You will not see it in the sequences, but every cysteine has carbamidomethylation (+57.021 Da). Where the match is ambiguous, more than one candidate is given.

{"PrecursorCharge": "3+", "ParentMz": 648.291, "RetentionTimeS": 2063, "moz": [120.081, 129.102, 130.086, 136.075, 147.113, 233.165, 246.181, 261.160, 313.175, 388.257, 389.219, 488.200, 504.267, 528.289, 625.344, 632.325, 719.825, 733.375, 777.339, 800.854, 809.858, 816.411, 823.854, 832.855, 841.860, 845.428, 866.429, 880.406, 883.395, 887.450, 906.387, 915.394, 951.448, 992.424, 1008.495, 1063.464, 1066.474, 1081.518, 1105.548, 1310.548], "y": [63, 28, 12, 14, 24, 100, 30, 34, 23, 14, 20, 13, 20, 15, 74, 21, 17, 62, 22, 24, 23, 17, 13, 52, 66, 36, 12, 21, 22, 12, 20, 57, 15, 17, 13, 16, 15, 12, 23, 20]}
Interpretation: LFEDKDEDAM[Oxidation]TQEEVK
Assignment confidence: 99%
Modified residues: oxidation on M10; Monoisotopic mass: 1941.8514 Da; Cleavages seen: 13 of 15; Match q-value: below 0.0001; Order taken from the database: D6-E7
Ions assigned:
- 147.113: y(1) +K
- 246.181: y(2) +V
- 504.267: y(4) +EE
- 632.325: y(5) +Q
- 733.375: y(6) +T
- 880.406: y(7) +M[Oxidation]
- 951.448: y(8) +A
- 1066.474: y(9) +D
- 1310.548: y(11) +DE
- 719.825: y(12)²⁺ +K
- 777.339: y(13)²⁺ +D
- 841.860: y(14)²⁺ +E
- 915.394: y(15)²⁺ +F
- 261.160: b(2) +LF
- 992.424: b(8)
- 1063.464: b(9) +A
- 129.102: y(1)-H2O
- 130.086: y(1)-NH3
- 816.411: y(7)-CH4SO
- 887.450: y(8)-CH4SO
- 809.858: y(14)-CH4SO²⁺
- 832.855: y(14)-H2O²⁺
- 883.395: y(15)-CH4SO²⁺
- 906.387: y(15)-H2O²⁺
- 488.200: b(8)-NH3²⁺
- 233.165: a(2)
- 120.081: immonium F

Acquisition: organism=Toxoplasma gondii ME49. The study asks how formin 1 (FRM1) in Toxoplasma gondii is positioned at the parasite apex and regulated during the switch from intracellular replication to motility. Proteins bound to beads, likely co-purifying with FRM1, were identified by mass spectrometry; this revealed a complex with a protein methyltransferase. Bead-bound proteins boiled in reducing buffer, partly separated on 12% Bis-Tris gel, Coomassie-stained, excised, reduced, alkylated, trypsin-digested in gel; 2 h C18 nanoLC on Orbitrap Eclipse, data-dependent HCD MS2. Experimental condition: strain: ME49; extract: in-gel tryptic digest. The sample was digested using trypsin. Mass spectrometer used: Orbitrap Eclipse.